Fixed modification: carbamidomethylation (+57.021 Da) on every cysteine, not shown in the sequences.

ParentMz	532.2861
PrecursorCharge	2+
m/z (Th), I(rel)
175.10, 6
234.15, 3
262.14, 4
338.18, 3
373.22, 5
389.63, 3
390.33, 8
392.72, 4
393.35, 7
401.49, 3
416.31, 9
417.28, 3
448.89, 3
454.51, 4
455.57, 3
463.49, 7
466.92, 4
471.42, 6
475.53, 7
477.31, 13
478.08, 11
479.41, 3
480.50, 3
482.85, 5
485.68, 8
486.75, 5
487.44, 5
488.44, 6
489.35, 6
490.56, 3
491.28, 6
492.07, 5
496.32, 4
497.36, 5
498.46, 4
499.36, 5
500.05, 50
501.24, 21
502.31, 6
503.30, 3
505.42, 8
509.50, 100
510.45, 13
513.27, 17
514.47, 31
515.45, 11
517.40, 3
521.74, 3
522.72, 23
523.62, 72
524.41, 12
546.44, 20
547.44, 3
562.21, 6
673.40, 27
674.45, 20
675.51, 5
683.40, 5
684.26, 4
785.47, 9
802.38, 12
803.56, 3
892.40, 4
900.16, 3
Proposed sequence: NFQKGQVSR
Assignment confidence: confident
Other possibilities: nothing close
Formula: C45H74N16O14; Theoretical neutral mass: 1062.5570 Da; Precursor mass error: +0.6 ppm; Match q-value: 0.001; From protein: Heme oxygenase 1 (Hmox1, P14901); Organism: Mus musculus; Measured neutral mass: 1062.558 Da; Stretches of unproven order: N1-Q3, Q6-S8
Fragment annotation: y1 = 175.10, a2 = 234.15, b3-17 = 373.22, b3 = 390.33, y4 = 489.35, prec-18(2+) = 523.62, y5 = 546.44, y5+i = 547.44, b7-17 or y7-17 = 785.47, y7 or b7 = 802.38

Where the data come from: The sample was sourced from Mus musculus. Experimental condition: run type: fraction series; material: bone marrow-derived macrophage conditioned medium; medium: serum-free medium; time: 24 hours culture; extract: SDS-PAGE gel slices, in-gel trypsin digest. Digest: trypsin. Data acquired on LTQ Orbitrap. Low-resolution MS/MS; allow 0.5 m/z on fragment masses.